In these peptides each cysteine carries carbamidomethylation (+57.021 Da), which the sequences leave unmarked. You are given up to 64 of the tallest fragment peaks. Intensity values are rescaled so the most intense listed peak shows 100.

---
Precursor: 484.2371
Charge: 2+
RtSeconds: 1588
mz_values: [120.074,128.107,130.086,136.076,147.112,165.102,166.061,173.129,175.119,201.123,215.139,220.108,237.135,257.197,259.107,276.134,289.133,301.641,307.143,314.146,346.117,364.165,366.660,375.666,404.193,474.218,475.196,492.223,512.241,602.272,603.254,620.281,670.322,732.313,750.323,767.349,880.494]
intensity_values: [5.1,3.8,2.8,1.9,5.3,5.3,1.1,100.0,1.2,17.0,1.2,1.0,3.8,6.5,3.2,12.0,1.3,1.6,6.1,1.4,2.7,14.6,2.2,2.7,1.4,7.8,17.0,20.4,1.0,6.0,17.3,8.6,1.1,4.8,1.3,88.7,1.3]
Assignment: SIFQQGCK
Probability: 0.99
PTMs: only the fixed ones
Elemental formula: C41H66N12O13S
Theoretical neutral mass: 966.4593 Da
Precursor mass error: +0.4 ppm
Bond coverage: 6 of 7
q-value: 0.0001
Organism: Plasmodium falciparum
Neutral mass: 966.460 Da
Fragment matches: 130.09 (y1-NH3), 147.11 (y1), 173.13 (a2), 201.12 (b2), 276.13 (internal FQ), 289.13 (y2-H2O), 307.14 (y2), 314.15 (internal QQG), 346.12 (internal QGC), 364.17 (y3), 375.67 (y6-NH3(2+)), 404.19 (internal FQQ), 475.20 (y4-NH3), 492.22 (y4), 603.25 (y5-NH3), 620.28 (y5), 750.32 (y6-NH3), 767.35 (y6)

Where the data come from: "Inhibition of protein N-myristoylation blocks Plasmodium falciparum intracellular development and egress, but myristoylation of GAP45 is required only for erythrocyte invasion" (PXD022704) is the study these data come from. The sample under study is from Plasmodium falciparum 3D7. The sample: strain: 3D7; material: schizont-stage parasites (saponin-lysed infected erythrocytes); treatment: vehicle (DMSO); time: 11 hours labelling, 34 to 45 hours post-invasion; medium: RPMI 1640 with Albumax II; extract: YnMyr-labelled proteins, neutravidin enriched. The digesting enzyme was trypsin. Measured on Q Exactive.